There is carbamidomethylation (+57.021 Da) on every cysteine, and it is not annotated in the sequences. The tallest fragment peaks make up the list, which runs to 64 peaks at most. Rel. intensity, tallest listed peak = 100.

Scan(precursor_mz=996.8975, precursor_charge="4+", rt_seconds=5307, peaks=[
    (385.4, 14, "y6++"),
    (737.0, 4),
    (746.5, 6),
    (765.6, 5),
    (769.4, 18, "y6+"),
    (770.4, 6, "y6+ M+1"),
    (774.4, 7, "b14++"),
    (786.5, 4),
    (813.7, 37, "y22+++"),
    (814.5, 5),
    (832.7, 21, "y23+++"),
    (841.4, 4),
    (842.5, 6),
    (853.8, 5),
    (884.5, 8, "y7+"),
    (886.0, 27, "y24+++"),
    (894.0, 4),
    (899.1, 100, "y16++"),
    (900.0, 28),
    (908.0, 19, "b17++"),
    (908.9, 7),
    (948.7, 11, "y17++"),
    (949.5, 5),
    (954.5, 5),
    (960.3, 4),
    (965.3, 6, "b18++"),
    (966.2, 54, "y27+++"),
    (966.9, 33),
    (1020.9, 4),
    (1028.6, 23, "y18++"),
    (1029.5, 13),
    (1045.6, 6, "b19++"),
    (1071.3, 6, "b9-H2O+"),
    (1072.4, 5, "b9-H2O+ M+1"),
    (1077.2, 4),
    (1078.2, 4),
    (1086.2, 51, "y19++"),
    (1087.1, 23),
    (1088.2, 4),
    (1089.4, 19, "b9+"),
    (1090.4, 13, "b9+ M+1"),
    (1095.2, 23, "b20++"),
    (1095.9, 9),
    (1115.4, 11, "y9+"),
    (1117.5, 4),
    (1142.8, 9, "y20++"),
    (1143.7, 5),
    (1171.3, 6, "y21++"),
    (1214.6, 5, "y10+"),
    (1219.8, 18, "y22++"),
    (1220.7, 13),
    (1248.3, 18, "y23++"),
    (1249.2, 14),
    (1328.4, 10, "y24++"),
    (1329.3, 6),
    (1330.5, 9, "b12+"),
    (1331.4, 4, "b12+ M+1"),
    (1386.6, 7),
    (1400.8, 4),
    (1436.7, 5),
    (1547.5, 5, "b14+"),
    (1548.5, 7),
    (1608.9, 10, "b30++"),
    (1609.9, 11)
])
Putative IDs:
  GDGWHCECSPGSCGPGLDCVPEGDALVCADPCQ[+0.9840]AHR (prob. 85%)
  other (prob. 15%)
Modifications: deamidation on Q33 | Precursor mass error: +3.1 ppm | Intensity explained: 69% | Source protein: Uromodulin (UMOD, P07911) | Protein positions: 143-178 | Taxon: Homo sapiens

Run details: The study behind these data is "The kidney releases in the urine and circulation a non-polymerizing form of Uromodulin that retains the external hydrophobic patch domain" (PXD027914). The analysed material came from Homo sapiens. Digestion enzyme: trypsin. For these spectra the fragmentation method was CID. Fragments were measured at unit resolution, so match them within 0.5 m/z.